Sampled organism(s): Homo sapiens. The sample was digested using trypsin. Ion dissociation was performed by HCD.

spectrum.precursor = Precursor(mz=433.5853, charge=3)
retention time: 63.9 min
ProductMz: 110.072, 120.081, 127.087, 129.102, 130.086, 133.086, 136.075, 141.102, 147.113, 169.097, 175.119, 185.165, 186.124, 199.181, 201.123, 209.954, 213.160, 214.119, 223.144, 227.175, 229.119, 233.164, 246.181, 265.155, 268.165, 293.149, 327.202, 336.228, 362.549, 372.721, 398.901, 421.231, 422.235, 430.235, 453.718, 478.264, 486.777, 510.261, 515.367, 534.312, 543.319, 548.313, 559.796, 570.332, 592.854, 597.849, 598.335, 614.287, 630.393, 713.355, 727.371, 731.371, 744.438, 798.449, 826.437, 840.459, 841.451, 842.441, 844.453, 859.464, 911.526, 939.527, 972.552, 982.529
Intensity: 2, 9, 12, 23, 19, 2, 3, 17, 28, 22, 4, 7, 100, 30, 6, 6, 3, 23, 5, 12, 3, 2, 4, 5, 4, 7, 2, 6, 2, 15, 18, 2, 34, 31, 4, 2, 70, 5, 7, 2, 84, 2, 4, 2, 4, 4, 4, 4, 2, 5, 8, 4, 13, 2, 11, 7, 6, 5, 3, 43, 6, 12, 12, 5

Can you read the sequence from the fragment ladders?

The precursor has m/z 433.5853 and charge 3+, which gives a neutral mass of 1297.734 Da.

Stepping through the y ions from the C-terminus, beginning from water plus a proton (19.018):
y1 147.113: +128.095 = K
y2 246.181: +99.068 = V
y4 515.367: +269.186 = perhaps L/I + R (order unknown)
y5 630.393: +115.026 = D
y6 744.438: +114.045 = N
y7 859.464: +115.026 = D
y8 972.552: +113.088 = L/I
MH+ minus the last y ion: 326.19 = unidentified residues

b ladder from the N-terminus, baseline proton = 1.007:
b2 214.119: +213.112 = perhaps G + R, or N + V (order unknown)
b3 327.202: +113.083 = L/I

Reading, N- to C-terminus: {213.112}LLDND{269.186}VK (unresolved stretches are given as masses). Any L could be I.

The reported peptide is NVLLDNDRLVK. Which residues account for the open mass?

- NV: calculated 213.111, observed 213.112
- RL: calculated 269.185, observed 269.186
The peptide's calculated mass is 1297.735 Da.

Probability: 0.99
Ion assignments:
- 129.102: y1-H2O
- 130.086: y1-NH3
- 147.113: y1
- 185.165: internal-VL-CO
- 186.124: a2
- 199.181: internal-LL-CO
- 201.123: internal-LD-CO
- 213.160: internal-VL
- 214.119: b2
- 227.175: internal-LL
- 229.119: internal-LD
- 246.181: y2
- 327.202: b3
- 362.549: y9+++
- 372.721: y6++
- 421.231: y7-H2O++
- 430.235: y7++
- 478.264: y8-NH3++
- 486.777: y8++
- 515.367: y4
- 534.312: y9-H2O++
- 543.319: y9++
- 592.854: y10++
- 630.393: y5
- 744.438: y6
- 841.451: y7-H2O
- 842.441: y7-NH3
- 859.464: y7
- 972.552: y8